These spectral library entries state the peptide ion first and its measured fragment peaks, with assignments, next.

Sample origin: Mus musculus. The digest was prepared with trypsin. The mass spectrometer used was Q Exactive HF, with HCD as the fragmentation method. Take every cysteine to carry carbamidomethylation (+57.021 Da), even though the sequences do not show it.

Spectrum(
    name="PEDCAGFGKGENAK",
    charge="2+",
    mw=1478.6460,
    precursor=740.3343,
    m_z=[120.081, 129.103, 130.086, 133.043, 136.076, 147.113, 186.124, 199.108, 218.150, 227.103, 256.093, 270.145, 276.065, 289.097, 315.166, 332.193, 342.130, 359.157, 372.153, 387.097, 411.151, 474.165, 482.189, 502.161, 518.257, 545.203, 557.269, 573.196, 576.280, 646.353, 686.348, 703.374, 749.293, 761.359, 850.443, 907.464, 978.502, 1138.533, 1253.557, 1382.604],
    i=[0.10, 0.50, 0.19, 0.10, 0.17, 0.25, 0.16, 0.97, 0.22, 0.66, 0.11, 0.14, 0.10, 0.12, 0.10, 0.30, 1.00, 0.13, 0.11, 0.10, 0.13, 0.18, 0.11, 0.21, 0.61, 0.16, 0.10, 0.10, 0.10, 0.17, 0.08, 0.51, 0.11, 0.14, 0.22, 0.63, 0.38, 0.24, 0.29, 0.13],
    label=["imm(F)", "y(1)-H2O", "y(1)-NH3", "imm(C(cam))", "", "y(1)", "GK internal", "a(2)", "y(2)", "b(2)", "", "", "DC internal", "CAG internal", "y(3)-NH3", "y(3)", "b(3)", "", "GENA internal", "", "", "a(4)", "", "b(4)", "y(5)", "a(5)", "", "b(5)", "", "y(6)", "y(7)-NH3", "y(7)", "", "", "y(8)", "y(9)", "y(10)", "y(11)", "y(12)", "y(13)"]
)
Conf.: 0.99